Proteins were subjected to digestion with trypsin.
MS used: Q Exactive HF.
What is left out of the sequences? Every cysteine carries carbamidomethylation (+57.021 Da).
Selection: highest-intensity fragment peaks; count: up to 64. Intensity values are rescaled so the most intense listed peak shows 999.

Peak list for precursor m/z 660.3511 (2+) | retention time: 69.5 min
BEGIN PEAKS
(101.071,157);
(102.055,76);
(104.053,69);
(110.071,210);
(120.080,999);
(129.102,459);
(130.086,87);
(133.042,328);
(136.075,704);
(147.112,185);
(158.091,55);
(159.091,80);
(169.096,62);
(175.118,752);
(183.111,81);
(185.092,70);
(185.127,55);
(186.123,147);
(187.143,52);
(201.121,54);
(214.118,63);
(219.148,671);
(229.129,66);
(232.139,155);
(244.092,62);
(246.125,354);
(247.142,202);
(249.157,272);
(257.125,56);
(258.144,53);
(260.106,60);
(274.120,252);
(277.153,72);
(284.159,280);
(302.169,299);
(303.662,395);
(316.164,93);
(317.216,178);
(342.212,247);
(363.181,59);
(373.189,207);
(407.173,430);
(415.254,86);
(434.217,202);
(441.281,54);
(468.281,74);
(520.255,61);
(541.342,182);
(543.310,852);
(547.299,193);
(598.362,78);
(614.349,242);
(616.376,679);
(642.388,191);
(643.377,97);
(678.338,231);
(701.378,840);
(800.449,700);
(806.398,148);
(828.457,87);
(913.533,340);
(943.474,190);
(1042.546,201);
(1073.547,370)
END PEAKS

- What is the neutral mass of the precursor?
  Computed: 1318.688 Da. Method: (m/z − 1.00728) × 2.

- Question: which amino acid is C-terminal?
  K, lysine.

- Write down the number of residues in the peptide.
  The peptide is 12 residues long.

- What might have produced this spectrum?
  - FVCLVSAPEGLK | 90%

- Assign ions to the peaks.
  120.080 imm(F), 543.310 y5, 701.378 y7, 800.449 y8, 219.148 a2, 129.102 y1-H2O, 407.173 b3, 246.125 int CL-CO, 913.533 y9, 133.042 imm(C(cam)), 274.120 int CL, 614.349 y6, 373.189 int VCL, 247.142 b2, 147.112 y1, 317.216 y3, 130.086 y1-NH3, 102.055 imm(E), 229.129 b2-H2O, 169.096 int AP, 520.255 b4, 260.106 int VC, 258.144 int VSA

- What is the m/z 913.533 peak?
  The identity of the m/z 913.533 peak is y9: the last 9 residues (LVSAPEGLK), charge 1+.

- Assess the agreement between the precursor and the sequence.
  Calculated m/z 660.3550 implies an error of -6.0 ppm.

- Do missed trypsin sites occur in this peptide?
  Missed sites: 0.